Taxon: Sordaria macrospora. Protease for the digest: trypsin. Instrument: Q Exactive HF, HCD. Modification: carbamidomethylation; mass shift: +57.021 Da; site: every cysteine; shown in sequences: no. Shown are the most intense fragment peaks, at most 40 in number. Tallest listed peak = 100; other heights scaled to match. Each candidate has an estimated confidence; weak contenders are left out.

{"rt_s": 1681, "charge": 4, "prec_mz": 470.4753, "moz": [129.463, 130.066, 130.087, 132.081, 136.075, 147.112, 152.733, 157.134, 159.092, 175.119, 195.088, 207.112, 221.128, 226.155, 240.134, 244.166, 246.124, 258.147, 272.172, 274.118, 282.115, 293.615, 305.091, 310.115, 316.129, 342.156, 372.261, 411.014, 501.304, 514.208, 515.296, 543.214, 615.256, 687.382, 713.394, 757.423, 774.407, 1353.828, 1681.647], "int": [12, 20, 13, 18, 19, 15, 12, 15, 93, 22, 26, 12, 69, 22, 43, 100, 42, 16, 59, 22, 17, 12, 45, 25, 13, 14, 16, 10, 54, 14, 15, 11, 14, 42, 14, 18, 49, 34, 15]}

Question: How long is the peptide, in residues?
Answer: 16 residues.

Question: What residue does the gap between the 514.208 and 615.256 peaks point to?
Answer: Gap 101.048: threonine (T), residue mass 101.048.

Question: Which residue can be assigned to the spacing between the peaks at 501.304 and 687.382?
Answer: The separation is 186.078, consistent with tryptophan (W) at residue mass 186.079.

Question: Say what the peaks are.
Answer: 130.087 y1-NH3, 147.112 y1, 159.092 imm. W, 195.088 int GH, 226.155 y2-H2O, 240.134 int EK-H2O, 244.166 y2, 246.124 int SW-CO, 258.147 int EK, 274.118 int SW, 310.115 b3, 316.129 int WE, 342.156 int GHF, 372.261 y3, 501.304 y4, 514.208 b5, 615.256 b6, 687.382 y5, 774.407 y6

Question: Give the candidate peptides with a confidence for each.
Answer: N(deam)GHFGTNQTFSWEKPK
Posterior probability: 95%

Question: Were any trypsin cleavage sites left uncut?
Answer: None present.

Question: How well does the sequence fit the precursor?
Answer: The expected m/z is 470.4747, making the error +1.3 ppm.